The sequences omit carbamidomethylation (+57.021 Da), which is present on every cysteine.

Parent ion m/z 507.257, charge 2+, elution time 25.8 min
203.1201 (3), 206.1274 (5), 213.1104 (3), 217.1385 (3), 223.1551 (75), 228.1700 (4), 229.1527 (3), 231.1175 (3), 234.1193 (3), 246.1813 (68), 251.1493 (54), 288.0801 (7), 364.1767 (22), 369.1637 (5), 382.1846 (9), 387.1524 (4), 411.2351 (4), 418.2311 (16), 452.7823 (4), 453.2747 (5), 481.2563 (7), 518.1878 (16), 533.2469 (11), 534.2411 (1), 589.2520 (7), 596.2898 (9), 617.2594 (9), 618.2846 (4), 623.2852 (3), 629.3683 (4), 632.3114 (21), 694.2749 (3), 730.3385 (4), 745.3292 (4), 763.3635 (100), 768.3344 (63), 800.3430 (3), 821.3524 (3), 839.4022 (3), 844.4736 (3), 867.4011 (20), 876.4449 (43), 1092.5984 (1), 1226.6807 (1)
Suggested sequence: HIMVDGDVK
P(correct): 99%
Competing matches: n/a
Modifications: none
Elemental formula: C43H72N12O14S
Theoretical neutral mass: 1012.5012 Da
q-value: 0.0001
Precursor neutral mass: 1012.499 Da
Order not shown by the fragments: G6-D7
Assignments:
203.1201 3 internal MV-CO
206.1274 5 none
213.1104 3 none
217.1385 3 none
223.1551 75 a2
228.1700 4 y2-H2O
229.1527 3 y2-NH3
231.1175 3 internal MV
234.1193 3 none
246.1813 68 y2
251.1493 54 b2
288.0801 7 internal DGD
364.1767 22 b3-H2O
369.1637 5 none
382.1846 9 b3
387.1524 4 internal VDGD
411.2351 4 none
418.2311 16 y4
452.7823 4 none
453.2747 5 none
481.2563 7 b4
518.1878 16 none
533.2469 11 y5
534.2411 1 none
589.2520 7 none
596.2898 9 b5
617.2594 9 none
618.2846 4 none
623.2852 3 none
629.3683 4 none
632.3114 21 none
694.2749 3 none
730.3385 4 none
745.3292 4 none
763.3635 100 y7
768.3344 63 b7
800.3430 3 none
821.3524 3 none
839.4022 3 a8
844.4736 3 none
867.4011 20 b8
876.4449 43 y8
1092.5984 1 none
1226.6807 1 none

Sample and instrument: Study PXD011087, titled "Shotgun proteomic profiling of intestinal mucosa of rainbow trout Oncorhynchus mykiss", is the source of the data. Derived from Oncorhynchus mykiss. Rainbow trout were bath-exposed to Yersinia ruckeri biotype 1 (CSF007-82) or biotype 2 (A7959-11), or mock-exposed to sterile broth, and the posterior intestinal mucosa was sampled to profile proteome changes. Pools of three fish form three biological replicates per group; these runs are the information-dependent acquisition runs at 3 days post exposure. Digestion was done with trypsin. The peptides were measured on TripleTOF 5600.